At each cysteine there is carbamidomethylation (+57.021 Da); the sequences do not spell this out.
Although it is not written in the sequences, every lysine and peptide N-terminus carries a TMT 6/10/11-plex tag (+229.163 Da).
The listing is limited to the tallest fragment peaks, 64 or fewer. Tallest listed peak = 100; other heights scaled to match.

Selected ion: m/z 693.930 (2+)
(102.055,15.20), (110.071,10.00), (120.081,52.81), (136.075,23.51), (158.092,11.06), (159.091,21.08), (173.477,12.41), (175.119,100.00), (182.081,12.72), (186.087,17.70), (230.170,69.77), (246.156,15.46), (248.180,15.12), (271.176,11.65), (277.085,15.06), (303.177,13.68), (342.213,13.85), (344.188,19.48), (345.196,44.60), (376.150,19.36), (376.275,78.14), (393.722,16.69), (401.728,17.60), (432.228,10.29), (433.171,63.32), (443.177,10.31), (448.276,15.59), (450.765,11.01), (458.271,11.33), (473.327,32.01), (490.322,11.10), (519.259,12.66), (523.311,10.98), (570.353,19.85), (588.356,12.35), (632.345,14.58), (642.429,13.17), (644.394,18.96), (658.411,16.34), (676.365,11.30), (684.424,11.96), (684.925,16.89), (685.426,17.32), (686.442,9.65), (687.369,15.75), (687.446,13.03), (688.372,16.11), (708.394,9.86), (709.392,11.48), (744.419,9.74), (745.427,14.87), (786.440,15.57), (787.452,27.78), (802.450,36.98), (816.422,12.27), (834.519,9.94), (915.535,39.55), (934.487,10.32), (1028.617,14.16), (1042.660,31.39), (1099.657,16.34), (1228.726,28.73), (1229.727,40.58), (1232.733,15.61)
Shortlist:
1. DSSLLGLIAIR	0.99
PTMs: only the fixed ones; Elemental formula: C59[13C]4H112N15[15N]O18; Calculated mass: 1385.8445 Da; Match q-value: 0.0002; Protein match: Putative glutamine transport system permease protein GlnP (DQK91_19225, A0A6P1ZBD2); Location: 279-289; Organism: Oceanidesulfovibrio marinus; Neutral mass: 1385.845 Da; Order taken from the database: none
Assignments:
(102.055,15.20) n/a, (110.071,10.00) n/a, (120.081,52.81) n/a, (136.075,23.51) n/a, (158.092,11.06) y1-NH3+, (159.091,21.08) n/a, (173.477,12.41) n/a, (175.119,100.00) y1+, (182.081,12.72) n/a, (186.087,17.70) n/a, (230.170,69.77) tag ion, (246.156,15.46) n/a, (248.180,15.12) n/a, (271.176,11.65) y2-NH3+, (277.085,15.06) n/a, (303.177,13.68) n/a, (342.213,13.85) y3-NH3+, (344.188,19.48) n/a, (345.196,44.60) b1+, (376.150,19.36) n/a, (376.275,78.14) n/a, (393.722,16.69) n/a, (401.728,17.60) n/a, (432.228,10.29) b2+, (433.171,63.32) n/a, (443.177,10.31) n/a, (448.276,15.59) n/a, (450.765,11.01) n/a, (458.271,11.33) n/a, (473.327,32.01) n/a, (490.322,11.10) n/a, (519.259,12.66) b3+, (523.311,10.98) n/a, (570.353,19.85) n/a, (588.356,12.35) n/a, (632.345,14.58) b4+, (642.429,13.17) y6+, (644.394,18.96) n/a, (658.411,16.34) n/a, (676.365,11.30) n/a, (684.424,11.96) n/a, (684.925,16.89) prec-H2O++, (685.426,17.32) prec-H2O++ isotope, (686.442,9.65) n/a, (687.369,15.75) n/a, (687.446,13.03) n/a, (688.372,16.11) n/a, (708.394,9.86) n/a, (709.392,11.48) n/a, (744.419,9.74) n/a, (745.427,14.87) b5+, (786.440,15.57) n/a, (787.452,27.78) n/a, (802.450,36.98) b6+, (816.422,12.27) n/a, (834.519,9.94) n/a, (915.535,39.55) b7+, (934.487,10.32) n/a, (1028.617,14.16) b8+, (1042.660,31.39) y10+, (1099.657,16.34) b9+, (1228.726,28.73) n/a, (1229.727,40.58) n/a, (1232.733,15.61) n/a

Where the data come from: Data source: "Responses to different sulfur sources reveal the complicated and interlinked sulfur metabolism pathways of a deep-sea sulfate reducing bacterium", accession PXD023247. This one is from Oceanidesulfovibrio marinus. The digesting enzyme was trypsin. Setup: Q Exactive Plus, HCD.